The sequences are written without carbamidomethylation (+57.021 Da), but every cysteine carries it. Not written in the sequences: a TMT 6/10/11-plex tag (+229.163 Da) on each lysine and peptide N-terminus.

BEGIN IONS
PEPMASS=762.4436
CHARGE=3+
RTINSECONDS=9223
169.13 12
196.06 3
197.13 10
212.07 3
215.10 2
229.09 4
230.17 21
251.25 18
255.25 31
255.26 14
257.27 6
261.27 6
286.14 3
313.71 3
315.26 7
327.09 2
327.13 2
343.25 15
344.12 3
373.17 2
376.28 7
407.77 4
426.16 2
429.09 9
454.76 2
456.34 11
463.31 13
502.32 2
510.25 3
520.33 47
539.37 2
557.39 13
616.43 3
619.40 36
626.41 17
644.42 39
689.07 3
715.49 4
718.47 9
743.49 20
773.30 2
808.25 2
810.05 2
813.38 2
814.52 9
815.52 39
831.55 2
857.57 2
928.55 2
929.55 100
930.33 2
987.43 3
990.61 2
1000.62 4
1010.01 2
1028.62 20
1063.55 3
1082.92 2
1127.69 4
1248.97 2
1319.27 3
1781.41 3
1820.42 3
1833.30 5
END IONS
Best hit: LITSVADVVNNDPVVGSK, secure, 99%
Modified residues: only the fixed ones
Formula: C95[13C]8H175N23[15N]2O32
Calculated monoisotopic mass: 2284.3044 Da
Mass error: +2.0 ppm
Matched intensity: 76%
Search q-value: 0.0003
Protein match: Alpha-1,4 glucan phosphorylase (A0A3Q2CIL7)
Taxon: Cyprinodon variegatus
Neutral mass: 2284.309 Da
Stretches of unproven order: N10-D12
Ions assigned:
376.28  y1+
463.31  y2+
520.33  y3+
619.40  y4+
718.47  y5+
815.52  y6+
343.25  b1+
456.34  b2+
557.39  b3+
644.42  b4+
743.49  b5+
814.52  b6+
929.55  b7+
1028.62  b8+
1127.69  b9+
502.32  y3-H2O+
539.37  b3-H2O+
626.41  b4-H2O+
315.26  a1+
616.43  a4+
715.49  a5+
1000.62  a8+
169.13  internal PV-CO
197.13  internal PV
215.10  internal DV
229.09  internal NN
286.14  internal VAD
327.13  internal NDP
344.12  internal NND
373.17  internal SVAD
230.17  whole tag

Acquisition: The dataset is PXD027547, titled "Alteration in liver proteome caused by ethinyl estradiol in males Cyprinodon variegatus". The sample originates from Cyprinodon variegatus. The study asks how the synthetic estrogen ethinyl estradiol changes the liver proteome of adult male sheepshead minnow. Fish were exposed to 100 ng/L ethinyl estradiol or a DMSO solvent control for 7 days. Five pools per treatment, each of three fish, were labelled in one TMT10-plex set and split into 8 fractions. Conditions of this sample: run type: fraction series; material: liver; sex: male; TMT mix: 5 ethinyl estradiol 100 ng/L pools and 5 solvent control (DMSO) pools; time: 7 days exposure. Peptides were generated by digestion with trypsin. Mass spectrometer: LTQ Orbitrap Elite.